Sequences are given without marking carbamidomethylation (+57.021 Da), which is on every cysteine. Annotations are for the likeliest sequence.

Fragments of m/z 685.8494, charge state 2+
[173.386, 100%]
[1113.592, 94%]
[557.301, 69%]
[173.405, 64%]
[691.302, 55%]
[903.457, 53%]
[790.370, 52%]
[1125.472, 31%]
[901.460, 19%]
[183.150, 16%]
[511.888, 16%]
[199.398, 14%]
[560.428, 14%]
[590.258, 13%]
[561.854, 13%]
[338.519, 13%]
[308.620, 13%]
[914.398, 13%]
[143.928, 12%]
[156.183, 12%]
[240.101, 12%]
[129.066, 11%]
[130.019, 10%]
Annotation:
- y6, 590.258
- y7, 691.302
- y8, 790.370
- y9, 903.457
- y11, 1113.592
- y11^2, 557.301
- b2-H2O, 240.101
- AG internal, 129.066
Leading candidate: EQPILVTDAGGDR [0.90]
Formula: C57H95N17O22
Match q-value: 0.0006
Source protein: Uncharacterized protein (FEAC_27280, A0A0D8FRD7)
Organism: Ferrimicrobium acidiphilum
Precursor neutral mass: 1369.684 Da
Termini: one end was not made by the enzyme
Residues whose order the peaks leave open: E1-Q2, P3-I4, D8-R13

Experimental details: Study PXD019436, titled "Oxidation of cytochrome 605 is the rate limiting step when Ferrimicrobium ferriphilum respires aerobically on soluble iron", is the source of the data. The sample is from Ferrimicrobium acidiphilum DSM 19497. The sample: run type: fraction series; strain: DSM 19497; material: cells; fraction: basic reverse phase fraction 03. The protease here was trypsin. How were the spectra acquired? On Orbitrap Fusion, using HCD.